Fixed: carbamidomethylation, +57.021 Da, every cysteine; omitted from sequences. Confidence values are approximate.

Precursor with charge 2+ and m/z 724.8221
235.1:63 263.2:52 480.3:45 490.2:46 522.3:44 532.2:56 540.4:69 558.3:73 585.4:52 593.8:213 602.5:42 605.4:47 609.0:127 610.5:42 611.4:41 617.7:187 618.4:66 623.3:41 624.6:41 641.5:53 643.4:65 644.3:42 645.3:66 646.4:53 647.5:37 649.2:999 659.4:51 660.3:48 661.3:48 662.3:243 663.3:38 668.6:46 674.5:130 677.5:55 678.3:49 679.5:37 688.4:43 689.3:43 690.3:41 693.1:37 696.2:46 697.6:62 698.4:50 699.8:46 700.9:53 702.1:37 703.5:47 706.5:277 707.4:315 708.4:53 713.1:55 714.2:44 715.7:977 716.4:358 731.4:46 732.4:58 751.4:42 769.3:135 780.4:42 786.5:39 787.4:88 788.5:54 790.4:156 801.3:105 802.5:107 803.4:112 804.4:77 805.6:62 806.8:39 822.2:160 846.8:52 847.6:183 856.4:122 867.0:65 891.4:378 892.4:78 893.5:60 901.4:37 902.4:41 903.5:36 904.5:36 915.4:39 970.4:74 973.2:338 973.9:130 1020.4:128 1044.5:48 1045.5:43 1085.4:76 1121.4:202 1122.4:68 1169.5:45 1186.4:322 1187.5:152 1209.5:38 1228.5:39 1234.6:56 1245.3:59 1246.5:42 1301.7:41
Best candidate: YVTDNSCEYLGK (99%)
Modifications: only the fixed ones
Mass error: +0.5 ppm
Share of listed intensity explained: 26%
Backbone bonds with an ion: 6 of 11
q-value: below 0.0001
Neutral mass: 1447.630 Da
Order taken from the database: Y1-V2, C7-E8, Y9-K12
Labelled peaks:
235.1  a2
263.2  b2
480.3  y4
593.8  y10^2
662.3  b6-18
715.7  p-18^2
769.3  y6
822.2  b7-18
856.4  y7
970.4  y8
1085.4  y9
1169.5  y10-17
1186.4  y10
1187.5  y10 isotope
1228.5  b10-17

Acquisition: The origin of the sample is Magallana gigas. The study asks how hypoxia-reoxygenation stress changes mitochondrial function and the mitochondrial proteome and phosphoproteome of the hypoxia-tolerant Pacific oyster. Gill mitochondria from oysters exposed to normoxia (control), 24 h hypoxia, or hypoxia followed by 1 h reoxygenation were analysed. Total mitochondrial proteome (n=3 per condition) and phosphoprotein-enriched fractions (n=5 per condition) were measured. Conditions of this sample: material: gill mitochondria; extract: phosphoprotein-enriched mitochondrial proteins. Enzyme used for proteolysis: trypsin. MS2 resolution: low (0.5 m/z tolerance).